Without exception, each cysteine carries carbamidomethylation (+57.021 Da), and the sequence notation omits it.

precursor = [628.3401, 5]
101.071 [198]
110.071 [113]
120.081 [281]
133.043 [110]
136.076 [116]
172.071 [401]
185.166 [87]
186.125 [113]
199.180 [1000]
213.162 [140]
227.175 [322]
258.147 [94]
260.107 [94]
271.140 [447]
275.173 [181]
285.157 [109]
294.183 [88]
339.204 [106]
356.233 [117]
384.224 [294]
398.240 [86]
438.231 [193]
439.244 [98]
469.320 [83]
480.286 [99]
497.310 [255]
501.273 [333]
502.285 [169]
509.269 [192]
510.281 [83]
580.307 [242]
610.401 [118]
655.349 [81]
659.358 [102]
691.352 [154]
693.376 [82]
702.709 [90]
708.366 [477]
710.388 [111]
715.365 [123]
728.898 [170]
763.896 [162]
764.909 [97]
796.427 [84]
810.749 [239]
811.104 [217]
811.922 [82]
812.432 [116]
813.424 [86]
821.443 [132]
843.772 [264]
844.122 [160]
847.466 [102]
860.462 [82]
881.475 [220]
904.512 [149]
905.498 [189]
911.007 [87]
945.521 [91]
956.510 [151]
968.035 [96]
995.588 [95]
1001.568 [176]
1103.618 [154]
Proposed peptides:
1. LLGNVLVCVLAHHFGKEFTPPVQAAYQK picked at isotope +1 | probable
Formula: C146H226N38O37S
Stretches of unproven order: G3-N4, V7-T19, P20-V22, Q27-K28
Fragment annotation: 199.180 [a2]; 708.366 [y6]; 271.140 [internal GNV]; 501.273 [y9++]; 227.175 [b2]; 384.224 [internal LGNV]; 120.081 [Imm-F]; 497.310 [b5]; 580.307 [y5]; 101.071 [Imm-Q]; 438.231 [y3]; 509.269 [y4]; 275.173 [y2]; 691.352 [y6-NH3]; 610.401 [b6]; 136.076 [Imm-Y]; 110.071 [Imm-H]; 133.043 [Imm-C(cam)]; 285.157 [internal LGN]; 480.286 [b5-NH3]; 258.147 [y2-NH3]; 294.183 [internal PPV]; 398.240 [b4]

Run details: This sample is of Homo sapiens origin. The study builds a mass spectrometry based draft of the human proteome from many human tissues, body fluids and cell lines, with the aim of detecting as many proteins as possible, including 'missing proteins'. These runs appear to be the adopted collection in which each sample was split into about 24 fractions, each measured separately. The protease here was trypsin. Ions fragmented via HCD.